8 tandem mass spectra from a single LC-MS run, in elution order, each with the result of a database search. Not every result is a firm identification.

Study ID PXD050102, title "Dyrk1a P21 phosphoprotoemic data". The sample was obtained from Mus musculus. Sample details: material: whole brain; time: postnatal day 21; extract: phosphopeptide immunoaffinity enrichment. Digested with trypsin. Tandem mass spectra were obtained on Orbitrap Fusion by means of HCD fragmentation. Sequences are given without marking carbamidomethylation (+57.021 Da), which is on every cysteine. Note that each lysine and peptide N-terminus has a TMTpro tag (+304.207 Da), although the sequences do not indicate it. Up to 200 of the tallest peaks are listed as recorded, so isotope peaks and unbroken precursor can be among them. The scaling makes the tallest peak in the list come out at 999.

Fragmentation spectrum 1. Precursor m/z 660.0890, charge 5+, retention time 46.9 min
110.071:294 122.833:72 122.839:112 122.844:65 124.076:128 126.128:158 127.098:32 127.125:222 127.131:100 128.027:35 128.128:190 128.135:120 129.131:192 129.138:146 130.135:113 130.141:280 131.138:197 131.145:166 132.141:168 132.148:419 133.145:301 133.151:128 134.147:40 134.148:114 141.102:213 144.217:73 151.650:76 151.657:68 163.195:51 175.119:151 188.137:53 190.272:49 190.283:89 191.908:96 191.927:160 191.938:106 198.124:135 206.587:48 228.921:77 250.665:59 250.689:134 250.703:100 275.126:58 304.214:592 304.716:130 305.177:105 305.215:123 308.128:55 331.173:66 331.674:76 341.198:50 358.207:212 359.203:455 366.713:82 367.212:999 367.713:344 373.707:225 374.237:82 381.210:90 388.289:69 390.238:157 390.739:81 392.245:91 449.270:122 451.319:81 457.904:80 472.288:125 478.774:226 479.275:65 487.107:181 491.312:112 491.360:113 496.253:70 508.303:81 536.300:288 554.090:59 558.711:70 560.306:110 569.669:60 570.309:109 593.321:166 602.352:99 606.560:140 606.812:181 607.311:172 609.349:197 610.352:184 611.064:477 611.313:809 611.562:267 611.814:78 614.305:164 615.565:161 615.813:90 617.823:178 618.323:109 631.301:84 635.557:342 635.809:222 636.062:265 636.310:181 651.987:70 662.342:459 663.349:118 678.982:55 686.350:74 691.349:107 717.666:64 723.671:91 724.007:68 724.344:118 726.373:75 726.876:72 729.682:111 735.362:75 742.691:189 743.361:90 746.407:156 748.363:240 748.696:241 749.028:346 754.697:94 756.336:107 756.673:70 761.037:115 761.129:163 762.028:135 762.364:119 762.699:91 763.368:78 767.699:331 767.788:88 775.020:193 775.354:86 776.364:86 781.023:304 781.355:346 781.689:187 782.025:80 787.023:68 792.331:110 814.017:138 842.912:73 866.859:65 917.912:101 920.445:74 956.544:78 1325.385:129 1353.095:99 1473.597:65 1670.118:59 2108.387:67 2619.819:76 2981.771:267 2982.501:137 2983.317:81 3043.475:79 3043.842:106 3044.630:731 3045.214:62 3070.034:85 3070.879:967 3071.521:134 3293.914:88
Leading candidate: SGSGS[+79.9663]VGNGSSRYS[+79.9663]PSQNS[+79.9663]PIHHIPSR
P(correct): 0.50
Other contenders: SGSGS[+79.9663]VGNGSS[+79.9663]RYSPSQNS[+79.9663]PIHHIPSR [0.15]; SGSGS[+79.9663]VGNGS[+79.9663]SRYSPSQNS[+79.9663]PIHHIPSR [0.15]; SGSGS[+79.9663]VGNGSSRY[+79.9663]SPSQNS[+79.9663]PIHHIPSR [0.05]
Neutral mass: 3295.409 Da
What each peak is for the first candidate:
imm(H) 110.071
reporter 126.128
reporter 127.125
reporter 127.131
reporter 128.128
reporter 128.135
reporter 129.131
reporter 129.138
reporter 130.135
reporter 130.141
reporter 131.138
reporter 131.145
reporter 132.141
reporter 132.148
reporter 133.145
reporter 133.151
reporter 134.147
reporter 134.148
y1 175.119
y5²⁺ 305.177
cleaved tag 305.215
internal SSR 331.173
y3-H2O 341.198
y3 359.203
y6²⁺ 373.707
b1 392.245
b2 449.270
y4 472.288
y8²⁺ 478.774
y8²⁺ isotope 479.275
a3 508.303
b3 536.300
y10-H3PO4²⁺ 570.309
b4 593.321
y5 609.349
b5-H3PO4 662.342
b5-H3PO4 isotope 663.349
y13-H3PO4²⁺ 726.373
y13-H3PO4²⁺ isotope 726.876
y6 746.407
y19³⁺ 756.336
y19³⁺ isotope 756.673
y8 956.544

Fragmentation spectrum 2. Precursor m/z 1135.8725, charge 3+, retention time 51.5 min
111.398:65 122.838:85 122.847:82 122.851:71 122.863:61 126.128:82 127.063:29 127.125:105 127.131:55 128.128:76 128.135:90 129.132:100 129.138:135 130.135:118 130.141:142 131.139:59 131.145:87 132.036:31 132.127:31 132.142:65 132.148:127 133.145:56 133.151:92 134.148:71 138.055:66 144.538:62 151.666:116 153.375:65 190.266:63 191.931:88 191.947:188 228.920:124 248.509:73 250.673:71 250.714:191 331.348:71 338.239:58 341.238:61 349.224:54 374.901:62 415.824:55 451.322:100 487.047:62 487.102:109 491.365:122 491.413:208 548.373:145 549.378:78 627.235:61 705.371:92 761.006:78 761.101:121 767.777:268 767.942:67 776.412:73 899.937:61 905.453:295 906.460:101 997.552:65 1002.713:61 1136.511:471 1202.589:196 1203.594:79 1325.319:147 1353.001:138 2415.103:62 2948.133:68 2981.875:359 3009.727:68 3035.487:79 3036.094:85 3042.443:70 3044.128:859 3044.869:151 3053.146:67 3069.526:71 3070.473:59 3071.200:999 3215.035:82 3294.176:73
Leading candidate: EAAEAEPAEPSS[+79.9663]PAAEAEGASASSTSSPK isolated at M+1
P(correct): 0.55
Other contenders: EAAEAEPAEPS[+79.9663]SPAAEAEGASASSTSSPK isolated at M+1 [0.15]; EAAEAEPAEPSSPAAEAEGAS[+79.9663]ASSTSSPK isolated at M+1 [0.10]; EAAEAEPAEPSSPAAEAEGASASSTSS[+79.9663]PK isolated at M+1 [0.05]; other [0.15]
Neutral mass: 3404.596 Da (M+1 peak)
What each peak is for the first candidate:
reporter 126.128
reporter 127.125
reporter 127.131
reporter 128.128
reporter 128.135
reporter 129.132
reporter 129.138
reporter 130.135
reporter 130.141
reporter 131.139
reporter 131.145
reporter 132.142
reporter 132.148
reporter 133.145
reporter 133.151
reporter 134.148
y1 451.322
y2 548.373
y2 isotope 549.378
b4 705.371
b5 776.412
b6 905.453
b6 isotope 906.460
y7 997.552
b9 1202.589
b9 isotope 1203.594

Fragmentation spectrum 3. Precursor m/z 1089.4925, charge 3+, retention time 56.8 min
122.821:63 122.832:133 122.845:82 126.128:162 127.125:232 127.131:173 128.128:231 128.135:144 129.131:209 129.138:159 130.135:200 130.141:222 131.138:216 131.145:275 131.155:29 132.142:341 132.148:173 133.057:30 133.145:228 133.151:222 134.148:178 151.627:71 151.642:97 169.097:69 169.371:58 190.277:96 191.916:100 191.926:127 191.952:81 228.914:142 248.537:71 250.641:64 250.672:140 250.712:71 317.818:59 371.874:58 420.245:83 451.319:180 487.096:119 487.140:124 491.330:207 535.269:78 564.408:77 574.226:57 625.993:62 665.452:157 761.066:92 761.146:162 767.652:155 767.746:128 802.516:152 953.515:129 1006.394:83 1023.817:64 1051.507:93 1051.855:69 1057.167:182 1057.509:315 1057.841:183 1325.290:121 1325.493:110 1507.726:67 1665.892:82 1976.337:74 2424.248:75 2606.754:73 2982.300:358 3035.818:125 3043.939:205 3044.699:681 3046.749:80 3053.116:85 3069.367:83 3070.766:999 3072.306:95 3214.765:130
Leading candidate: DDS[+79.9663]GDDDEEPAAPADNSELHHTLK
P(correct): 0.90
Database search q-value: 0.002
Neutral mass: 3265.456 Da
What each peak is:
reporter 126.128
reporter 127.125
reporter 127.131
reporter 128.128
reporter 128.135
reporter 129.131
reporter 129.138
reporter 130.135
reporter 130.141
reporter 131.138
reporter 131.145
reporter 132.142
reporter 132.148
reporter 133.145
reporter 133.151
reporter 134.148
b1 420.245
y1 451.319
b2 535.269
y2 564.408
y3 665.452
y4 802.516
b7-H3PO4 1006.394
y12 1665.892

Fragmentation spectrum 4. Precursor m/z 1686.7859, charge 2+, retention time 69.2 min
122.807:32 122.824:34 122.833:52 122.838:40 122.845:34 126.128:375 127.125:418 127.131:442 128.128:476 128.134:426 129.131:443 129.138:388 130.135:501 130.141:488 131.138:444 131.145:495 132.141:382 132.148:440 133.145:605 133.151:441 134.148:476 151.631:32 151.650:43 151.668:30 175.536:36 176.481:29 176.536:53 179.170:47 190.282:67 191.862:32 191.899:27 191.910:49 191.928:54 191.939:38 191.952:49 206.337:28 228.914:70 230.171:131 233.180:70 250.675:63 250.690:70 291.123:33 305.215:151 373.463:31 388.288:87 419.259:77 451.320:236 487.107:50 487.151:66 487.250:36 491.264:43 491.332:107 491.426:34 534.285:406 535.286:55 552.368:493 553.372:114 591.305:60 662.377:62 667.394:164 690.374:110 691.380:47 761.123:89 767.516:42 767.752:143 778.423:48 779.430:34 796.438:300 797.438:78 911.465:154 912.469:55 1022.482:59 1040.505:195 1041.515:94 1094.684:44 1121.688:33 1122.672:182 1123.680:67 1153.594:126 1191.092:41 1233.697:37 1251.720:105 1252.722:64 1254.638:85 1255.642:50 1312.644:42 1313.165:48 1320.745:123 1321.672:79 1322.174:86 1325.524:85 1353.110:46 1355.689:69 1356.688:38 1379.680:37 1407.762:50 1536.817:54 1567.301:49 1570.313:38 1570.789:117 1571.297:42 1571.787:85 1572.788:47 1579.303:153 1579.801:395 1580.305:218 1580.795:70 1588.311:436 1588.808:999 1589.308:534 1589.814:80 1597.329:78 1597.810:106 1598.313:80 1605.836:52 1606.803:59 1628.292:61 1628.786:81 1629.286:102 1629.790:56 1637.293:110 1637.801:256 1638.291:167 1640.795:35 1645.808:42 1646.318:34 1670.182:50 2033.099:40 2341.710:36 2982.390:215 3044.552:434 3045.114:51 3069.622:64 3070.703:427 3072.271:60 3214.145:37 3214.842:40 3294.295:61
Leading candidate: NDGVKES[+79.9663]SES[+79.9663]TNTTIEDEDTK isolated at M+1
P(correct): 0.60
Other contenders: NDGVKESS[+79.9663]ES[+79.9663]TNTTIEDEDTK isolated at M+1 [0.35]
Neutral mass: 3371.557 Da (M+1 peak)
What each peak is for the first candidate:
reporter 126.128
reporter 127.125
reporter 127.131
reporter 128.128
reporter 128.134
reporter 129.131
reporter 129.138
reporter 130.135
reporter 130.141
reporter 131.138
reporter 131.145
reporter 132.141
reporter 132.148
reporter 133.145
reporter 133.151
reporter 134.148
cleaved tag 305.215
b1 419.259
y1 451.320
b2 534.285
b2 isotope 535.286
y2 552.368
y2 isotope 553.372
b3 591.305
a4 662.377
y3 667.394
b4 690.374
b4 isotope 691.380
y4-H2O 778.423
y4-H2O isotope 779.430
y4 796.438
y4 isotope 797.438
y5 911.465
y5 isotope 912.469
y6 1040.505
y6 isotope 1041.515
a5 1094.684
b5 1122.672
b5 isotope 1123.680
y7 1153.594
b6-H2O 1233.697
b6 1251.720
b6 isotope 1252.722
y8 1254.638
y8 isotope 1255.642
b7-H3PO4 1320.745
y9 1355.689
y9 isotope 1356.688
b8-H3PO4 1407.762
b9-H3PO4 1536.817
y11 1570.789
y11 isotope 1571.787
y11 2nd isotope 1572.788
prec-H3PO4²⁺ 1637.293
prec-H3PO4²⁺ isotope 1637.801
prec-H3PO4²⁺ 2nd isotope 1638.291

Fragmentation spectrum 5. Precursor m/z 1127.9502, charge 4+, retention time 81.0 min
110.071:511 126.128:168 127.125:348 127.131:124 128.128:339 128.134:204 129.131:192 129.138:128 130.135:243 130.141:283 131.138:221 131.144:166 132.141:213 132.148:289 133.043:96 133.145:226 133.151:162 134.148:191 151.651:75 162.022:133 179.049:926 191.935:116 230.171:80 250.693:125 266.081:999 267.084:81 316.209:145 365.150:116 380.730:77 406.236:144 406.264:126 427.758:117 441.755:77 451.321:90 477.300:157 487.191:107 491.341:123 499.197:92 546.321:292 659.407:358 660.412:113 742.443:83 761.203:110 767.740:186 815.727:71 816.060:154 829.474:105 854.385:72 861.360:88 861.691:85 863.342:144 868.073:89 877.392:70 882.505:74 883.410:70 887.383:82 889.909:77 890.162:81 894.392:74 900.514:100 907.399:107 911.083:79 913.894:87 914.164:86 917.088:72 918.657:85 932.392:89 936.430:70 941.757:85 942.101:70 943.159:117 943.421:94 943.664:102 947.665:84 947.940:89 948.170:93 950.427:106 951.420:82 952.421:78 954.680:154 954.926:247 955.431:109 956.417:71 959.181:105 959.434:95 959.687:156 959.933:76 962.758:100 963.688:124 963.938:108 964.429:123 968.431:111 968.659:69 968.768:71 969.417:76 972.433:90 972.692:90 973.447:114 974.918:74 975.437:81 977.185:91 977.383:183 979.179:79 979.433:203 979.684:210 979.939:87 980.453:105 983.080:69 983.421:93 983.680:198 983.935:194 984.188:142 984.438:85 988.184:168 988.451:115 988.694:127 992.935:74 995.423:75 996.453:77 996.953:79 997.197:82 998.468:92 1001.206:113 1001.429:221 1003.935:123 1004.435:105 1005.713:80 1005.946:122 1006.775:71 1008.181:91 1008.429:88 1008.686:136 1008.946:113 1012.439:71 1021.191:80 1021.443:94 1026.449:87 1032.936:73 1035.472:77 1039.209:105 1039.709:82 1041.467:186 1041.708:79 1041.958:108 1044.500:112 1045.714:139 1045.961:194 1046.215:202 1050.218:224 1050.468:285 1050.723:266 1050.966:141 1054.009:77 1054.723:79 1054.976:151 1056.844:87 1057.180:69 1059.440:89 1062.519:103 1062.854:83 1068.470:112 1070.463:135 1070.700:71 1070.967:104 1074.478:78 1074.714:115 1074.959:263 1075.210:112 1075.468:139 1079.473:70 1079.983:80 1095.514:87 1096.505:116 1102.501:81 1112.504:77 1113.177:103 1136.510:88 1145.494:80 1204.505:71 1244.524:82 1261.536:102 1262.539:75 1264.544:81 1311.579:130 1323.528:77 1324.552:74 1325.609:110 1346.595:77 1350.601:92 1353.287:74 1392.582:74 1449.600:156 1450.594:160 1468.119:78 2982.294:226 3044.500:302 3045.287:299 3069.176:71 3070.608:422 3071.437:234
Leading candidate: TAS[+79.9663]LTSASSVDGSRPQPCAHS[+79.9663]DS[+79.9663]SEGMGQVNHTMEVSC
P(correct): 0.30
Other contenders: TAS[+79.9663]LTSASSVDGSRPQPCAHS[+79.9663]DSS[+79.9663]EGMGQVNHTMEVSC [0.25]; TAS[+79.9663]LTSASSVDGSRPQPCAHSDS[+79.9663]S[+79.9663]EGMGQVNHTMEVSC [0.20]; other [0.25]
Neutral mass: 4507.772 Da
What each peak is for the first candidate:
imm(H) 110.071
reporter 126.128
reporter 127.125
reporter 127.131
reporter 128.128
reporter 128.134
reporter 129.131
reporter 129.138
reporter 130.135
reporter 130.141
reporter 131.138
reporter 131.144
reporter 132.141
reporter 132.148
imm(C(cam)) 133.043
reporter 133.145
reporter 133.151
reporter 134.148
y1 179.049
y2 266.081
y2 isotope 267.084
y3 365.150
b1 406.264
b2 477.300
internal HTME 499.197
b3-H3PO4 546.321
b4-H3PO4 659.407
b4-H3PO4 isotope 660.412
y7 863.342
y8 977.383
y10 1204.505
y11 1261.536
y11 isotope 1262.539
y12 1392.582
y13 1449.600
y13 isotope 1450.594

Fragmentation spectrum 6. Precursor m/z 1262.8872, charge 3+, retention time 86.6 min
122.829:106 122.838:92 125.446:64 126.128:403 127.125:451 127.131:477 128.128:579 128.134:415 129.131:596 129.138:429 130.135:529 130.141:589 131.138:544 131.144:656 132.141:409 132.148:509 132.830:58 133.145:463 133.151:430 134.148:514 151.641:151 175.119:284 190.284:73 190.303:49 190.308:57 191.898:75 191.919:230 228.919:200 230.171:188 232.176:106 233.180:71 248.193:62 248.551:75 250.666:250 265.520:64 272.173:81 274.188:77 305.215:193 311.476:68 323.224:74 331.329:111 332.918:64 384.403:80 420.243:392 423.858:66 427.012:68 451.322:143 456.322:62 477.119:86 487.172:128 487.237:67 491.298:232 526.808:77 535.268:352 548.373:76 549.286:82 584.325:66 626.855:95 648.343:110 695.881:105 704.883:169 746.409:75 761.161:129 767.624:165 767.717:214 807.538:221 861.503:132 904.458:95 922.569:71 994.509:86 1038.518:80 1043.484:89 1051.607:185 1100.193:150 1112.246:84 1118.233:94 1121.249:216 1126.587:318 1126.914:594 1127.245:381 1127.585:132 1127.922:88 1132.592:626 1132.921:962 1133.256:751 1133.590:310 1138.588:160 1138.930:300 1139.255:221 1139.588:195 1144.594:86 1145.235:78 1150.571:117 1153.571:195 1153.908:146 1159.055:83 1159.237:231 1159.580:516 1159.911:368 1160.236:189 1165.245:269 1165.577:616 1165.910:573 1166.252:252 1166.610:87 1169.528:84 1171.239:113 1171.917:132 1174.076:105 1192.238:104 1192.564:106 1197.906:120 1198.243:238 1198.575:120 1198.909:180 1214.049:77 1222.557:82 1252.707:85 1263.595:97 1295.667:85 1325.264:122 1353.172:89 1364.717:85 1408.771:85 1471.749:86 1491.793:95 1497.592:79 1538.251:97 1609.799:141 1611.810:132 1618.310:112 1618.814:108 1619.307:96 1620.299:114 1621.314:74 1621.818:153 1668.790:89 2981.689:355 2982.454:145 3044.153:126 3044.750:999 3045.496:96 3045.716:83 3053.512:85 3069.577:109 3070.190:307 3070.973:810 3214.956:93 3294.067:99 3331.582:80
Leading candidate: NDGVKES[+79.9663]S[+79.9663]ES[+79.9663]TNTT[+79.9663]IEDEDTKVR
P(correct): 0.25
Other contenders: NDGVKES[+79.9663]S[+79.9663]ESTNT[+79.9663]T[+79.9663]IEDEDTKVR [0.10]; NDGVKES[+79.9663]SES[+79.9663]TNT[+79.9663]T[+79.9663]IEDEDTKVR [0.10]; NDGVKESS[+79.9663]ES[+79.9663]TNT[+79.9663]T[+79.9663]IEDEDTKVR [0.05]; other [0.50]
Neutral mass: 3785.640 Da
What each peak is for the first candidate:
reporter 126.128
reporter 127.125
reporter 127.131
reporter 128.128
reporter 128.134
reporter 129.131
reporter 129.138
reporter 130.135
reporter 130.141
reporter 131.138
reporter 131.144
reporter 132.141
reporter 132.148
reporter 133.145
reporter 133.151
reporter 134.148
y1 175.119
y2 274.188
cleaved tag 305.215
y8²⁺ 648.343
y9-H2O²⁺ 695.881
y9²⁺ 704.883
y10-H3PO4²⁺ 746.409
y4 807.538
y5 922.569
y6 1051.607
y8 1295.667
y9 1408.771
y10-H3PO4 1491.793

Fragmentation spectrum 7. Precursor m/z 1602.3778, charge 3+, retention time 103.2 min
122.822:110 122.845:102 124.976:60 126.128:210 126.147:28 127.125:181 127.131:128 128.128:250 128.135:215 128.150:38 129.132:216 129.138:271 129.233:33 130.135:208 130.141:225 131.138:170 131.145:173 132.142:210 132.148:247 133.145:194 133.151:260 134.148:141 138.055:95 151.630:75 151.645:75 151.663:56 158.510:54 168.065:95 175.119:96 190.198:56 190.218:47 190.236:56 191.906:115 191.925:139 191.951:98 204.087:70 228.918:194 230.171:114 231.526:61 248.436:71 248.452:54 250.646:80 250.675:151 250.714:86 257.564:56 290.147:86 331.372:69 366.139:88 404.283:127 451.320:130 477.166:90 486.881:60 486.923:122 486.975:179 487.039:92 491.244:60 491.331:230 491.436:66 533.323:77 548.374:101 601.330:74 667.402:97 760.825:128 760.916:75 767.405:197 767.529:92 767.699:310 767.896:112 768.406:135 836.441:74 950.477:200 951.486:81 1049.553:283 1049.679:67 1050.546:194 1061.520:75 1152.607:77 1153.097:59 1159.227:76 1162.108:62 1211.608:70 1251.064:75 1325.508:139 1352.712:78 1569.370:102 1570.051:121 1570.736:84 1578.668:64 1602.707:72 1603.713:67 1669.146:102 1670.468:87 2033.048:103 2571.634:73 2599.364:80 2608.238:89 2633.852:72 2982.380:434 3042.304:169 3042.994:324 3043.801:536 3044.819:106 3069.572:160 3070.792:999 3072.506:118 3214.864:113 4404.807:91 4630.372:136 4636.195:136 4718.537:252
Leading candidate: VESSENVPSPTHPPVVINAADDDEDDDDQFS[+79.9663]EEGDESK isolated at M+2
P(correct): 0.25
Other contenders: VESSENVPS[+79.9663]PTHPPVVINAADDDEDDDDQFSEEGDESK isolated at M+2 [0.20]; VESSENVPS[+79.9663]PTHPPVVIN[+0.9840]AADDDEDDDDQFSEEGDESK isolated at M+1 [0.10]; other [0.45]
Neutral mass: 4804.112 Da (M+2 peak)
What each peak is for the first candidate:
reporter 126.128
reporter 127.125
reporter 127.131
reporter 128.128
reporter 128.135
reporter 129.132
reporter 129.138
reporter 130.135
reporter 130.141
reporter 131.138
reporter 131.145
reporter 132.142
reporter 132.148
reporter 133.145
reporter 133.151
reporter 134.148
b1 404.283
y1 451.320
b2 533.323
y3 667.402
b5 836.441
b6 950.477
b6 isotope 951.486
b7 1049.553

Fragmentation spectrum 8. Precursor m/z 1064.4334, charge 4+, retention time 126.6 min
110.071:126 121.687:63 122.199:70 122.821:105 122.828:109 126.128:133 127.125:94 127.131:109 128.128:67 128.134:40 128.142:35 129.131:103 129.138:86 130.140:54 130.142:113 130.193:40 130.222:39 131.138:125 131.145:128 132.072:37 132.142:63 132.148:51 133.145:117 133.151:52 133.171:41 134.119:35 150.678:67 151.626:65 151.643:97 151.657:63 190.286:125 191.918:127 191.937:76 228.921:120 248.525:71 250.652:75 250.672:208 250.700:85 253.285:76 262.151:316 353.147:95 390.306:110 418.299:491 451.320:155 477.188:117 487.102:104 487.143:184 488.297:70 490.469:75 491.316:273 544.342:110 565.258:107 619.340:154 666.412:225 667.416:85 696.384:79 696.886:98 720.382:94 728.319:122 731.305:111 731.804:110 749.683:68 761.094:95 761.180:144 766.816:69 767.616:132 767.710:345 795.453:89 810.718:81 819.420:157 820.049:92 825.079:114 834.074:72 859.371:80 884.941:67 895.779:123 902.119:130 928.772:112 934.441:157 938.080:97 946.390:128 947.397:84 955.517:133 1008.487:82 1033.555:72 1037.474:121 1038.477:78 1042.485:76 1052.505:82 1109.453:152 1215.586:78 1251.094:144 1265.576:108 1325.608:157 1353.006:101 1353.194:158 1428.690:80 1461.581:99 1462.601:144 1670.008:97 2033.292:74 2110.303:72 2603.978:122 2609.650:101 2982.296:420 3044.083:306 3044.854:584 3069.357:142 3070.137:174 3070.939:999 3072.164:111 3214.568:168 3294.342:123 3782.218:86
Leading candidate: ADGATSDDLDLHDDRLS[+79.9663]YLS[+79.9663]APGS[+79.9663]EYSMYSTDSR
P(correct): 0.70
Other contenders: ADGATSDDLDLHDDRLS[+79.9663]Y[+79.9663]LSAPGS[+79.9663]EYSMYSTDSR [0.10]; ADGATSDDLDLHDDRLSY[+79.9663]LS[+79.9663]APGS[+79.9663]EYSMYSTDSR [0.05]
Neutral mass: 4253.704 Da
What each peak is for the first candidate:
imm(H) 110.071
reporter 126.128
reporter 127.125
reporter 127.131
reporter 128.128
reporter 128.134
reporter 128.142
reporter 129.131
reporter 129.138
reporter 130.140
reporter 130.142
reporter 131.138
reporter 131.145
reporter 132.142
reporter 132.148
reporter 133.145
reporter 133.151
y2 262.151
y5 565.258
b4 619.340
b5 720.382
y6 728.319
y13-H3PO4²⁺ 731.305
y13-H3PO4²⁺ isotope 731.804
y14-H3PO4²⁺ 766.816
b19³⁺ 820.049
y7 859.371
y8 946.390
y8 isotope 947.397
b8 1037.474
b8 isotope 1038.477
b17-H3PO4²⁺ 1042.485
y9 1109.453
b10 1265.576
y13-H3PO4 1461.581